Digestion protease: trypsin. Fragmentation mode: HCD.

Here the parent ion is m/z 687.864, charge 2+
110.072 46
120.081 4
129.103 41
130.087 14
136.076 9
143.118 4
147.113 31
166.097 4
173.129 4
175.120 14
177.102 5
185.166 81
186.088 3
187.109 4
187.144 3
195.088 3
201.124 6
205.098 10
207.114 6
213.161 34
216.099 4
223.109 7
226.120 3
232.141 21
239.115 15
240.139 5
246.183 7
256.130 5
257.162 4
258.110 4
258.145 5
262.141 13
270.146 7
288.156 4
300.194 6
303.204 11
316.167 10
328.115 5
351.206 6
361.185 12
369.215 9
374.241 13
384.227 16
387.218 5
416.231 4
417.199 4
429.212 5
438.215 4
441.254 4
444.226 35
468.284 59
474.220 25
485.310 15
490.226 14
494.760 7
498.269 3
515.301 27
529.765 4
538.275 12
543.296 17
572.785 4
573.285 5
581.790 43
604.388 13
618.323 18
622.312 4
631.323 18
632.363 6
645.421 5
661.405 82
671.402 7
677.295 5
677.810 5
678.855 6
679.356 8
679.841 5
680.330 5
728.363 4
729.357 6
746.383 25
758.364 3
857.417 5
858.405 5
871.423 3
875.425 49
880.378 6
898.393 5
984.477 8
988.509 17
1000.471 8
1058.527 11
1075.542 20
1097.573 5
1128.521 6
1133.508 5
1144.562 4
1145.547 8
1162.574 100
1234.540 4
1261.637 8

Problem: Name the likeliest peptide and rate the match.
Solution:
1. IVSSIEQKEEGR (secure, 99%)

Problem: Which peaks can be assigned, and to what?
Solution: 175.120 is y1 | 232.141 is y2 | 361.185 is y3 | 490.226 is y4 | 618.323 is y5 | 746.383 is y6 | 875.425 is y7 | 438.215 is y7 2+ | 988.509 is y8 | 494.760 is y8 2+ | 1075.542 is y9 | 538.275 is y9 2+ | 1162.574 is y10 | 581.790 is y10 2+ | 1261.637 is y11 | 631.323 is y11 2+ | 213.161 is b2 | 300.194 is b3 | 729.357 is y6-NH3 | 857.417 is y7-H2O | 858.405 is y7-NH3 | 429.212 is y7-H2O 2+ | 529.765 is y9-NH3 2+ | 1144.562 is y10-H2O | 1145.547 is y10-NH3 | 572.785 is y10-H2O 2+ | 369.215 is b4-H2O | 185.166 is a2 | 678.855 is prec-H2O 2+ | 679.356 is prec-NH3 2+ | 173.129 is int(SI-CO) | 187.109 is int(VS) | 201.124 is int(SI) | 257.162 is int(QK) | 258.110 is int(EQ) | 258.145 is int(KE) | 270.146 is int(SSI-H2O) | 288.156 is int(SSI) | 417.199 is int(SSIE) | 573.285 is y10-H2O 2+ isotope

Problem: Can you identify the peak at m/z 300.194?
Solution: m/z 300.194 is identified as b3, representing the first 3 residues (IVS), charge 1+.

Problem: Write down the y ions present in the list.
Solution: y1, y2, y3, y4, y5, y6, y7, y8, y9, y10 and y11.

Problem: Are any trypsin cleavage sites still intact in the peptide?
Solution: 1, after K8.